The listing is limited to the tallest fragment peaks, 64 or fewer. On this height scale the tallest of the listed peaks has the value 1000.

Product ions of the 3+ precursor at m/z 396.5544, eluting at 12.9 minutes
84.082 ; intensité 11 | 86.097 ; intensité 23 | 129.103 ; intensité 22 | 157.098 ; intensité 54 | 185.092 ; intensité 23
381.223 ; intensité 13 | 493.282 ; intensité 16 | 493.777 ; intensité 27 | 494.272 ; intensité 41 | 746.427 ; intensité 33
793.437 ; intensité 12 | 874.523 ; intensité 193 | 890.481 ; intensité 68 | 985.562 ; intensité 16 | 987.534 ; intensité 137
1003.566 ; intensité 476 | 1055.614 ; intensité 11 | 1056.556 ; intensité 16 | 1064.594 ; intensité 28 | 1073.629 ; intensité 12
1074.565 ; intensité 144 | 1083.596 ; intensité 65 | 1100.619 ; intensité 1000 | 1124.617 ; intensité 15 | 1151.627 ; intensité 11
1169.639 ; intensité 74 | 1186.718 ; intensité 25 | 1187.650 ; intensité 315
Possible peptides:
* SPEKAGRRSSL 0.99
Mods: none
Intensity explained: 79%
Bonds covered: 5 of 10
Protein match: Coiled-coil domain-containing protein 88B (CCDC88B, A6NC98)
Location: 588-598
Measured neutral mass: 1186.641 Da
Assigned peaks: 746.427 -> y7+; 874.523 -> y8+; 1003.566 -> y9+; 1100.619 -> y10+; 185.092 -> b2+; 1056.556 -> b10+; 985.562 -> y9-H2O+; 493.282 -> y9-H2O++; 493.777 -> y9-NH3++; 1083.596 -> y10-NH3+; 157.098 -> a2+; 1187.650 -> p+; 84.082 -> immonium K-NH3; 86.097 -> immonium L/I

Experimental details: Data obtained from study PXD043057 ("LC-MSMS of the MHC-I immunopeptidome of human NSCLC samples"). Source species: Homo sapiens. The sample: material: lung tumor tissue; clinical group: non-small cell lung carcinoma; extract: MHC class I immunoprecipitation (W6/32), eluted peptides. Digestion enzyme: none used. MS used: orbitrap.